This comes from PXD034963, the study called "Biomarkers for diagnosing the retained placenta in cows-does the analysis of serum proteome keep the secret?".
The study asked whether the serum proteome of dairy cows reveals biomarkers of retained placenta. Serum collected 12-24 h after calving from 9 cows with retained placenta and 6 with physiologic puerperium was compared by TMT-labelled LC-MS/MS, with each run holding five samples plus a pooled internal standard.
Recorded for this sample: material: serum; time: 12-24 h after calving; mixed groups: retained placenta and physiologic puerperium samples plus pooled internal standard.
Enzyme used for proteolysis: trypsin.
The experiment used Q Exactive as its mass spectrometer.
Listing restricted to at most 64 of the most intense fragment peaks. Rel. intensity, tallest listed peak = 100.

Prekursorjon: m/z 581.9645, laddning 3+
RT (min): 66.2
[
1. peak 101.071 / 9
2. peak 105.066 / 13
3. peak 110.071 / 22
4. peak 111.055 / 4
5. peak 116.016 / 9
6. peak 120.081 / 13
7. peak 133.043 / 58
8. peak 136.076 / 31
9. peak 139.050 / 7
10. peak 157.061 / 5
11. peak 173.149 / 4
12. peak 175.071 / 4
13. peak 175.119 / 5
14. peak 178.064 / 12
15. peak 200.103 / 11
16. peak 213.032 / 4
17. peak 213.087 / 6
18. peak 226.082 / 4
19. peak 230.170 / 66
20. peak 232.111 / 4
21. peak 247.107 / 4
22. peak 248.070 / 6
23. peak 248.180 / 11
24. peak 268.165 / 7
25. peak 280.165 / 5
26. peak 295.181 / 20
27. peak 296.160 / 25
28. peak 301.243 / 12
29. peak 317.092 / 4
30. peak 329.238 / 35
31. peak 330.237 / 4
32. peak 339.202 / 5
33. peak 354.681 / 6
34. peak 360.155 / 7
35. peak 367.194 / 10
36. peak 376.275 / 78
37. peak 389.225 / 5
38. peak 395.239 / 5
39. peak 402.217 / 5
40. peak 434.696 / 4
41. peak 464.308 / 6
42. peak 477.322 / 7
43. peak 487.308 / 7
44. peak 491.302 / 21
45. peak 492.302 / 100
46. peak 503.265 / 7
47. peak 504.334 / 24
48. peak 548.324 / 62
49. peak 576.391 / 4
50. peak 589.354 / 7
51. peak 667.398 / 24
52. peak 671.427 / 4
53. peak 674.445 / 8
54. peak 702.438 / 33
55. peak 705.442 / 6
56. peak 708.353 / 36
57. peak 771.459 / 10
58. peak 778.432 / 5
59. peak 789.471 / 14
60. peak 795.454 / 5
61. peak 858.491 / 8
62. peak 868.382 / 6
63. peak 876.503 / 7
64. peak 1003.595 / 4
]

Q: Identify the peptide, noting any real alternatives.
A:
1. [TMT6plex]-VYPLSSC[Carbamidomethyl]C[Carbamidomethyl]GDK[TMT6plex] (99%)

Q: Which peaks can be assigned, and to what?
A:
| m/z | ion |
|---|---|
| 133.043 | Imm-C(cam) |
| 136.076 | Imm-Y |
| 157.061 | int SS-H2O |
| 175.071 | int SS |
| 230.170 | tag ion |
| 248.070 | int SC[Carbamidomethyl] |
| 301.243 | a(1) |
| 329.238 | b(1) |
| 354.681 | y(4)²⁺ |
| 376.275 | y(1) |
| 434.696 | y(5)²⁺ |
| 464.308 | a(2) |
| 491.302 | y(2) |
| 492.302 | b(2) |
| 548.324 | y(3) |
| 589.354 | b(3) |
| 674.445 | a(4) |
| 702.438 | b(4) |
| 708.353 | y(4) |
| 771.459 | b(5)-H2O |
| 789.471 | b(5) |
| 858.491 | b(6)-H2O |
| 868.382 | y(5) |
| 876.503 | b(6) |

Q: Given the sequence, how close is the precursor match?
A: By calculation the m/z is 581.9652, which means an error of -1.2 ppm.

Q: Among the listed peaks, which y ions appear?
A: y1, y2, y3, y4 and y5.